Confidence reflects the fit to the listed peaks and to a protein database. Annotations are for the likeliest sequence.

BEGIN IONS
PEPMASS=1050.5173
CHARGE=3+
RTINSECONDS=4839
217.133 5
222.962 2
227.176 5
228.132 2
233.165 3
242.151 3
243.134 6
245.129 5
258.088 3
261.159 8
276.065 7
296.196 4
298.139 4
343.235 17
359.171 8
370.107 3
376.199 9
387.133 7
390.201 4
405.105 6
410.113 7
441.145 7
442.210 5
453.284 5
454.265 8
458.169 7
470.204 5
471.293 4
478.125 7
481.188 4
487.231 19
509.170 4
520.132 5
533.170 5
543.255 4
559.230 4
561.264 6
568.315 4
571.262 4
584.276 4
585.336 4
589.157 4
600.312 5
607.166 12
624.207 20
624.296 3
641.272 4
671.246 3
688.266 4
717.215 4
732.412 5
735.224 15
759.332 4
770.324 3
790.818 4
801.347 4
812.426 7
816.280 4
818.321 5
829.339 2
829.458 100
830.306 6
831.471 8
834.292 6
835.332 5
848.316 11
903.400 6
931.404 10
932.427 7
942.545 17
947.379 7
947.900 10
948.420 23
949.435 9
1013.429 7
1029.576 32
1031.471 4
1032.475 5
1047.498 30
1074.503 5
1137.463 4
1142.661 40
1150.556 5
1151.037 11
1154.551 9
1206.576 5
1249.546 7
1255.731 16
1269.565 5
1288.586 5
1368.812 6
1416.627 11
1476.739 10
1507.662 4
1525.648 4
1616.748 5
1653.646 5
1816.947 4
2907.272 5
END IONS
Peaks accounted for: {"343.235": "y3 +PVK", "471.293": "y4 +Q", "585.336": "y5 +N", "732.412": "y6 +F", "829.458": "y7 +P", "942.545": "y8 +L", "1029.576": "y9 +S", "1142.661": "y10 +I", "1255.731": "y11 +I", "1368.812": "y12 +L", "261.159": "b2 +FL", "390.201": "b3 +E", "561.264": "b5 +GN", "835.332": "b7 +C[+57.0215]N", "948.420": "b8 +L", "1047.498": "b9 +V", "1249.546": "b11 +SD", "1653.646": "b14 +C[+57.0215]DE", "453.284": "y4-H2O", "454.265": "y4-NH3", "568.315": "y5-NH3", "812.426": "y7-NH3", "543.255": "b5-H2O", "818.321": "b7-NH3", "931.404": "b8-NH3", "233.165": "a2", "217.133": "int PF-CO", "227.176": "int LI", "228.132": "int NL", "242.151": "int QL", "243.134": "int LE", "245.129": "int PF", "276.065": "int DC[+57.0215]", "359.171": "int PFN", "405.105": "int C[+57.0215]DE", "478.125": "int SDC[+57.0215]D", "487.231": "int C[+57.0215]NLV", "520.132": "int DC[+57.0215]DE", "533.170": "int C[+57.0215]DEQ"}
Putative IDs:
1. FLEGNC[+57.0215]NLVSDC[+57.0215]DEQLIISLPFNQPVK	0.99
PTMs: carbamidomethylation on C6 and carbamidomethylation on C12
Elemental formula: C138H217N35O45S2
Share of listed intensity explained: 56%
Backbone bonds with an ion: 18 of 26
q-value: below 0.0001

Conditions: The digesting enzyme was trypsin. Peptide fragmentation: HCD.